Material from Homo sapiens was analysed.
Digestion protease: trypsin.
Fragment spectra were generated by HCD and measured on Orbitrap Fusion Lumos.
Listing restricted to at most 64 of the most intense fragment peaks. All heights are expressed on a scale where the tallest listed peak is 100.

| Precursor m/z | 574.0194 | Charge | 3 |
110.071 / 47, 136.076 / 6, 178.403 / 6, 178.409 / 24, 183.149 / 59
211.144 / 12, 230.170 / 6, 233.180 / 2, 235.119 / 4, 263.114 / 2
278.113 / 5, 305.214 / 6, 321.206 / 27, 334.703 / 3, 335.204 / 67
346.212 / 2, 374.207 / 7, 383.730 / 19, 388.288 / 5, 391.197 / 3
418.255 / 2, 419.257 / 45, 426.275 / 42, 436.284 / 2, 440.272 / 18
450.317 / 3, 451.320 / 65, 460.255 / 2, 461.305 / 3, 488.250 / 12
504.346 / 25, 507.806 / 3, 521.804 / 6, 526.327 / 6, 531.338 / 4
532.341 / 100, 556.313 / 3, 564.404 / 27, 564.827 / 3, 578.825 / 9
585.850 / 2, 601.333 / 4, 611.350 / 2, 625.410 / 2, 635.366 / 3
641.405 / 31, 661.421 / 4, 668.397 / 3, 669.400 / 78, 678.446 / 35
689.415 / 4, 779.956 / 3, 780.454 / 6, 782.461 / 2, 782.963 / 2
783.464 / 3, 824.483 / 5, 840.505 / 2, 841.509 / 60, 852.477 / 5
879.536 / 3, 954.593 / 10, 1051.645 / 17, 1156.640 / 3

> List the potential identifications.
[TMTpro]-NIHPIYNIK[TMTpro] (almost certain, 99%)

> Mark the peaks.
imm. H at 110.071; imm. Y at 136.076; int. PI-CO at 183.149; int. PI at 211.144; int. HP at 235.119; int. YN at 278.113; whole tag at 305.214; b3++ at 335.204; int. PIY at 374.207; b4++ at 383.730; int. IYN at 391.197; b1 at 419.257; b5++ at 440.272; y1 at 451.320; int. PIYN at 488.250; a2 at 504.346; b6++ at 521.804; y6++ at 526.327; b2 at 532.341; y2 at 564.404; b7++ at 578.825; int. PIYNI at 601.333; b8++ at 635.366; a3 at 641.405; y3-NH3 at 661.421; b3 at 669.400; y3 at 678.446; y4-NH3 at 824.483; y4 at 841.509; b5 at 879.536; y5 at 954.593; y6 at 1051.645; b7 at 1156.640

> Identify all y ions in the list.
y1, y2, y3, y4, y5 and y6.